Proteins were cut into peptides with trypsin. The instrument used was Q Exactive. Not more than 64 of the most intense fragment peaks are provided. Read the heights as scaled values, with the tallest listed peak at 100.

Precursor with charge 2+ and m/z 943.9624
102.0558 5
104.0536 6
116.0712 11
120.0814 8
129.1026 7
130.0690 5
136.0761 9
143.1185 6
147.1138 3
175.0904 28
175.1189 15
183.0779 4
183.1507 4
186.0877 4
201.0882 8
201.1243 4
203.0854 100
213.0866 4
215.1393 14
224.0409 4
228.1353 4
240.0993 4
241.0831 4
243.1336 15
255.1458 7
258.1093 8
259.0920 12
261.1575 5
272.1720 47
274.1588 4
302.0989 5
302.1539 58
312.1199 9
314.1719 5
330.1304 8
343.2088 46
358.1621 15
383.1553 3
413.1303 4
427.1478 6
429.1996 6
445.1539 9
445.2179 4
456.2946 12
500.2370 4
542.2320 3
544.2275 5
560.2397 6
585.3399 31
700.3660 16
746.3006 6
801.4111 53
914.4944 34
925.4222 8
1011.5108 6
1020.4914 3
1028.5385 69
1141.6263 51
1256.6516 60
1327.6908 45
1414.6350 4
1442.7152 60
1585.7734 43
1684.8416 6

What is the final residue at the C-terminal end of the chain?
R = arginine.

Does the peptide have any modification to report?
No modifications to list.

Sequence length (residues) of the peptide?
It has 17 residues.

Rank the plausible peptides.
MAVEDAELNITDEIAPR (0.99)

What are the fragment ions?
* 203.0854 = b2
* 1028.5385 = y9
* 302.1539 = b3
* 801.4111 = y7
* 1141.6263 = y10
* 272.1720 = y2
* 343.2088 = y3
* 1585.7734 = y14
* 914.4944 = y8
* 585.3399 = y5
* 175.0904 = a2
* 700.3660 = y6
* 243.1336 = int. EL
* 358.1621 = int. DEI
* 175.1189 = y1
* 215.1393 = int. IT
* 456.2946 = y4
* 445.1539 = int. EDAE
* 201.0882 = int. AE
* 255.1458 = y2-NH3
* 104.0536 = immonium M
* 429.1996 = int. DAEL
* 1684.8416 = y15
* 1011.5108 = y9-NH3
* 746.3006 = b7
* 314.1719 = int. AEL
* 102.0558 = immonium E
* 274.1588 = a3
* 228.1353 = int. LN
* 183.0779 = int. AE-H2O

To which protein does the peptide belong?
3-oxoacyl-[acyl-carrier-protein] synthase 2 (SC09_Contig19orf00429, A0A0D1IRV2), residues 84 to 100.

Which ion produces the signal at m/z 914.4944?
m/z 914.4944 represents y8, namely the last 8 residues (ITDEIAPR), charge 1+.

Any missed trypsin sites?
There are none.

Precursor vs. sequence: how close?
Computed m/z 943.9618, giving +0.6 ppm error.